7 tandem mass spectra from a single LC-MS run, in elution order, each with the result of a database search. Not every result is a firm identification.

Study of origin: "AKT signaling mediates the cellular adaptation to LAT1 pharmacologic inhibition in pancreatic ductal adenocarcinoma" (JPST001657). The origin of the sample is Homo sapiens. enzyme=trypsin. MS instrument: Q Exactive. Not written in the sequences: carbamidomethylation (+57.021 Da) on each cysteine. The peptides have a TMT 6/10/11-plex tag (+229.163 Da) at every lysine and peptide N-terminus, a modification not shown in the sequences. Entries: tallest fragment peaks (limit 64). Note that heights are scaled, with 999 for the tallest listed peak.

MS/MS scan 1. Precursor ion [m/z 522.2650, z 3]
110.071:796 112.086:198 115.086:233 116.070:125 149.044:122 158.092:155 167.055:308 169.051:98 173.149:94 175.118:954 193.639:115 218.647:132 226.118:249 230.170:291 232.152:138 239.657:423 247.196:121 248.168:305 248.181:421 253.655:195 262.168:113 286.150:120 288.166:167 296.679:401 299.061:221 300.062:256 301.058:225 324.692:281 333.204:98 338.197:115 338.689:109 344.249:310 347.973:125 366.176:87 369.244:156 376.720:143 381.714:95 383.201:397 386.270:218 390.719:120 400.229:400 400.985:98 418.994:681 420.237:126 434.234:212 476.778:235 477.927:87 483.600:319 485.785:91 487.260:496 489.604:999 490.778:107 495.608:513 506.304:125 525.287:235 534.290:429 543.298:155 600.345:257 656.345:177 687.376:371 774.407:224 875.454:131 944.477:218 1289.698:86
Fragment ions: 175.118 -> y1+ +R; 400.229 -> y3+ +PQ; 487.260 -> y4+ +S; 600.345 -> y5+ +L; 687.376 -> y6+ +S; 774.407 -> y7+ +S; 875.454 -> y8+ +T; 386.270 -> b1+ +R; 193.639 -> b1++; 262.168 -> b2++ +H; 158.092 -> y1-NH3+; 286.150 -> y2-NH3+; 383.201 -> y3-NH3+; 944.477 -> y9-H3PO4+; 506.304 -> b2-NH3+; 253.655 -> b2-NH3++; 296.679 -> b3-H3PO4++; 390.719 -> b5-H3PO4++; 434.234 -> b6-H3PO4++; 490.778 -> b7-H3PO4++; 534.290 -> b8-H3PO4++; 489.604 -> p-H3PO4+++; 226.118 -> int(PQ); 110.071 -> Imm-H; 112.086 -> Imm-R-NH3; 230.170 -> intact tag
Candidate peptides:
1. RHS[Phospho]TSSLSPQR (very strong)
Modified residues: phosphorylation on S3
Intensity explained: 52%
Species: Homo sapiens

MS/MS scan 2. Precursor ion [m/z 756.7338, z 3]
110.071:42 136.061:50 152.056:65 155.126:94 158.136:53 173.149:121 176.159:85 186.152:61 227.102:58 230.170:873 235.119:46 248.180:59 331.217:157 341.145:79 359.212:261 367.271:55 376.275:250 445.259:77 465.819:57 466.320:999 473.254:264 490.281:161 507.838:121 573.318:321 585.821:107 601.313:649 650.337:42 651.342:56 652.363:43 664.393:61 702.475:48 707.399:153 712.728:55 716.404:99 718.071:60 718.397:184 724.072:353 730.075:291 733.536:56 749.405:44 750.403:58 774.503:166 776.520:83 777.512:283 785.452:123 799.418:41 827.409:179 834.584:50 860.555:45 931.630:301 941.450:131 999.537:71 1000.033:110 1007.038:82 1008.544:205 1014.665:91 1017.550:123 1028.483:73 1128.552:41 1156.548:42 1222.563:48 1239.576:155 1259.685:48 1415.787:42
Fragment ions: 376.275 -> y1+ +K; 733.536 -> y2+ +K; 367.271 -> y2++; 834.584 -> y3+ +T; 931.630 -> y4+ +P; 466.320 -> y4++; 359.212 -> b1+ +E; 473.254 -> b2+ +N; 601.313 -> b3+ +Q; 827.409 -> b5+ +PE; 941.450 -> b6+ +N; 1028.483 -> b7+ +S; 1156.548 -> b8+ +Q; 1014.665 -> y5-H3PO4+; 507.838 -> y5-H3PO4++; 785.452 -> y10-H3PO4++; 1239.576 -> b9-H3PO4+; 331.217 -> a1+; 445.259 -> a2+; 573.318 -> a3+; 799.418 -> a5+; 1128.552 -> a8+; 724.072 -> p-H3PO4+++; 227.102 -> int(PE); 341.145 -> int(PEN); 230.170 -> intact tag
Candidate peptides:
1. ENQPENSQT[Phospho]PTKK (very strong)
Modified residues: phosphorylation on T9
Intensity explained: 62%
Species: Homo sapiens

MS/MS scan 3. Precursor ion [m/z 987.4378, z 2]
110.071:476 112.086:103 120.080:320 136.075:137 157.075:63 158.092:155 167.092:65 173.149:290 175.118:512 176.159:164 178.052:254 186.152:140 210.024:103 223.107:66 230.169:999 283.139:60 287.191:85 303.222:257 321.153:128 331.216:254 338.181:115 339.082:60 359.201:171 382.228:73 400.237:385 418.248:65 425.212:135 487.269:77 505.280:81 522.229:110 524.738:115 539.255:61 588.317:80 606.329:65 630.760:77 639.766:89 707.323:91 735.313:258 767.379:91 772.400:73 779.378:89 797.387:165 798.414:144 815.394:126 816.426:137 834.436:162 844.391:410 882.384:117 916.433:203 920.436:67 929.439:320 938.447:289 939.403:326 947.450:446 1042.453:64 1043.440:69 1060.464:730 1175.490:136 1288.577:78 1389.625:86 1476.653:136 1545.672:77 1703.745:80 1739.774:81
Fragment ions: 175.118 -> y1+ +R; 338.181 -> y2+ +Y; 425.212 -> y3+ +S; 539.255 -> y4+ +N; 844.391 -> y7+ +GTF; 1060.464 -> y9+ +SE; 1175.490 -> y10+ +D; 1288.577 -> y11+ +L; 331.216 -> b1+ +T; 418.248 -> b2+ +S; 505.280 -> b3+ +S; 158.092 -> y1-NH3+; 321.153 -> y2-NH3+; 522.229 -> y4-NH3+; 1042.453 -> y9-H2O+; 1043.440 -> y9-NH3+; 1545.672 -> y14-H3PO4+; 400.237 -> b2-H2O+; 487.269 -> b3-H2O+; 588.317 -> b4-H3PO4+; 816.426 -> b6-H3PO4+; 303.222 -> a1+; 938.447 -> p-H3PO4++; 112.086 -> Imm-R-NH3; 120.080 -> Imm-F; 136.075 -> Imm-Y; 230.169 -> intact tag
Candidate peptides:
1. TSST[Phospho]LDSEGTFNSYR (weak)
2. TS[Phospho]STLDSEGTFNSYR (very weak)
3. TSS[Phospho]TLDSEGTFNSYR (very weak)
Too few site-determining ions to place the modification firmly.
Species: Homo sapiens

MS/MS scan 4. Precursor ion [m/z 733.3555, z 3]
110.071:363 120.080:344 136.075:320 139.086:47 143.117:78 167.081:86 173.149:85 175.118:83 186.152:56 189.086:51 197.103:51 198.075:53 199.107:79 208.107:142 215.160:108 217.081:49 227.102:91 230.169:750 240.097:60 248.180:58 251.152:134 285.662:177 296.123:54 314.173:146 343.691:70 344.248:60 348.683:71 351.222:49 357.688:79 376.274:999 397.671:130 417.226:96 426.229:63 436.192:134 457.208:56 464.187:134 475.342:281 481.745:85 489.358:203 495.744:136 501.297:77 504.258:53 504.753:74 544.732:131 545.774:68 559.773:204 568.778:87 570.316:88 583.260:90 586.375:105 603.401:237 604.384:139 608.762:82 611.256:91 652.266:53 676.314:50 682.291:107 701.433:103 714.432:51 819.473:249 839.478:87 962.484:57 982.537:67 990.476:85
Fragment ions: 376.274 -> y1+ +K; 489.358 -> y2+ +I; 603.401 -> y3+ +N; 819.473 -> y5+ +SE; 982.537 -> y6+ +Y; 501.297 -> b2+ +RD; 251.152 -> b2++; 544.732 -> b7++; 608.762 -> b8++ +Q; 586.375 -> y3-NH3+; 714.432 -> y4-H2O+; 570.316 -> b3-H3PO4+; 285.662 -> b3-H3PO4++; 314.173 -> b4-H3PO4++; 357.688 -> b5-H3PO4++; 397.671 -> b5-H2O++; 990.476 -> b7-H3PO4+; 495.744 -> b7-H3PO4++; 559.773 -> b8-H3PO4++; 189.086 -> int(SE-CO); 217.081 -> int(SE); 120.080 -> Imm-F; 136.075 -> Imm-Y; 230.169 -> intact tag
Candidate peptides:
1. RDS[Phospho]GSFEQYSENIK (very strong)
Modified residues: phosphorylation on S3
Intensity explained: 57%
Species: Homo sapiens

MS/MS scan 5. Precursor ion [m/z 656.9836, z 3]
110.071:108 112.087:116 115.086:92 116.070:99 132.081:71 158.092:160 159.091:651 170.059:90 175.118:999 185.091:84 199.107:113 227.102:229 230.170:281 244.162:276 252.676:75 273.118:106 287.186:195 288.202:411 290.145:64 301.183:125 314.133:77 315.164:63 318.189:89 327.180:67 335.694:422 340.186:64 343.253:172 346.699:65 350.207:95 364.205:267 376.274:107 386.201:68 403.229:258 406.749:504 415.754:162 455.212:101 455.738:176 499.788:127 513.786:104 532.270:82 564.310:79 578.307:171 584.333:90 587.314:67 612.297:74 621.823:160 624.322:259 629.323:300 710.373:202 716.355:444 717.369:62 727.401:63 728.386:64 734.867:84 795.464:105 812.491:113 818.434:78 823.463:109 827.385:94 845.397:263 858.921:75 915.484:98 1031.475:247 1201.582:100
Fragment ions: 175.118 -> y1+ +R; 290.145 -> y2+ +D; 403.229 -> y3+ +L; 532.270 -> y4+ +E; 629.323 -> y5+ +P; 315.164 -> y5++; 716.355 -> y6+ +S; 845.397 -> y7+ +E; 1031.475 -> y8+ +W; 1201.582 -> y10+ +GI; 244.162 -> b2++ +TR; 301.183 -> b3++ +N; 158.092 -> y1-NH3+; 273.118 -> y2-NH3+; 386.201 -> y3-NH3+; 612.297 -> y5-NH3+; 827.385 -> y7-H2O+; 584.333 -> b3-NH3+; 335.694 -> b4-H3PO4++; 727.401 -> b5-H3PO4+; 364.205 -> b5-H3PO4++; 513.786 -> b7-H3PO4++; 578.307 -> b8-H3PO4++; 621.823 -> b9-H3PO4++; 734.867 -> b11-H3PO4++; 624.322 -> p-H3PO4+++; 185.091 -> int(SP); 199.107 -> int(PE-CO); 227.102 -> int(PE); 314.133 -> int(ESP); 340.186 -> int(PEL); 455.212 -> int(PELD); 112.087 -> Imm-R-NH3; 159.091 -> Imm-W; 230.170 -> intact tag
Candidate peptides:
1. TRNS[Phospho]GIWESPELDR (very strong)
Modified residues: phosphorylation on S4
Intensity explained: 65%
Species: Homo sapiens

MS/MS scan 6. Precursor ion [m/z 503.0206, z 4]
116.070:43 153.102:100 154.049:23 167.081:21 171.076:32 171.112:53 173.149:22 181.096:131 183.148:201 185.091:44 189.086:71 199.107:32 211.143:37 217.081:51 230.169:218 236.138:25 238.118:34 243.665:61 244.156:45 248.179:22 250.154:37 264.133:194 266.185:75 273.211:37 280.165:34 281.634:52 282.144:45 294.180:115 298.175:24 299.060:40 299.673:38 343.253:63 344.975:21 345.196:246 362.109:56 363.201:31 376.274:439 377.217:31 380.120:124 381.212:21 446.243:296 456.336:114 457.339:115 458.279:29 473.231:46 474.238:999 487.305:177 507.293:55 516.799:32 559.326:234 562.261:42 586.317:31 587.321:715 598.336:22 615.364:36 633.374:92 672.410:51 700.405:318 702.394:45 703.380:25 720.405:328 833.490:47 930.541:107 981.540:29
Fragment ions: 376.274 -> y1+ +K; 633.374 -> y3+ +EQ; 720.405 -> y4+ +S; 833.490 -> y5+ +I; 930.541 -> y6+ +P; 345.196 -> b1+ +D; 474.238 -> b2+ +E; 587.321 -> b3+ +I; 700.405 -> b4+ +L; 487.305 -> y2-NH3+; 244.156 -> y2-NH3++; 615.364 -> y3-H2O+; 702.394 -> y4-H2O+; 703.380 -> y4-NH3+; 507.293 -> y7-H3PO4++; 981.540 -> b7-H3PO4+; 446.243 -> a2+; 559.326 -> a3+; 672.410 -> a4+; 171.112 -> int(PT-CO); 181.096 -> int(PT-H2O); 183.148 -> int(LP-CO); 189.086 -> int(SE-CO); 199.107 -> int(PT); 211.143 -> int(LP); 217.081 -> int(SE); 280.165 -> int(PIS-H2O); 298.175 -> int(PIS); 362.109 -> int(PTT[Phospho]-H2O); 380.120 -> int(PTT[Phospho]); 230.169 -> intact tag
Candidate peptides:
1. DEILPTT[Phospho]PISEQK (strong)
2. DEILPT[Phospho]TPISEQK (very weak)
Too few site-determining ions to place the modification firmly.
Modified residues: phosphorylation on T7
Intensity explained: 76%
Species: Homo sapiens

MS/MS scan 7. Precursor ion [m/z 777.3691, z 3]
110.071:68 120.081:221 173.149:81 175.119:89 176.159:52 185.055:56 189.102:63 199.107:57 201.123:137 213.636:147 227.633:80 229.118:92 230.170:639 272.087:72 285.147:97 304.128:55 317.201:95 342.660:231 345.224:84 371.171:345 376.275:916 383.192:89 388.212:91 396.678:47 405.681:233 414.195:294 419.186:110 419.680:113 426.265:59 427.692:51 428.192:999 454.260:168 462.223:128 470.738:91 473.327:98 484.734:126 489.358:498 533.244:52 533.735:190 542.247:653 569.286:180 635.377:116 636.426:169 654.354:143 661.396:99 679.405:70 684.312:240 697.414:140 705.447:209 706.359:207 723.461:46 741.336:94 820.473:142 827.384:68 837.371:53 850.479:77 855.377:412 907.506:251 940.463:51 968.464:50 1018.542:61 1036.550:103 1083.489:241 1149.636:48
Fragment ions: 376.275 -> y1+ +K; 489.358 -> y2+ +L; 636.426 -> y3+ +F; 317.201 -> b1+ +S; 454.260 -> b2+ +H; 227.633 -> b2++; 569.286 -> b3+ +D; 285.147 -> b3++; 684.312 -> b4+ +D; 342.660 -> b4++; 741.336 -> b5+ +G; 371.171 -> b5++; 855.377 -> b6+ +N; 428.192 -> b6++; 968.464 -> b7+ +I; 484.734 -> b7++; 1083.489 -> b8+ +D; 542.247 -> b8++; 705.447 -> y4-H3PO4+; 820.473 -> y5-H3PO4+; 907.506 -> y6-H3PO4+; 1036.550 -> y7-H3PO4+; 1149.636 -> y8-H3PO4+; 837.371 -> b6-H2O+; 419.186 -> b6-H2O++; 419.680 -> b6-NH3++; 533.244 -> b8-H2O++; 533.735 -> b8-NH3++; 426.265 -> a2+; 827.384 -> a6+; 940.463 -> a7+; 201.123 -> int(ID-CO); 229.118 -> int(ID); 110.071 -> Imm-H; 120.081 -> Imm-F; 230.170 -> intact tag
Candidate peptides:
1. SHDDGNIDLESDS[Phospho]FLK (moderate)
2. SHDDGNIDLES[Phospho]DSFLK (very weak)
Too few site-determining ions to place the modification firmly.
Species: Homo sapiens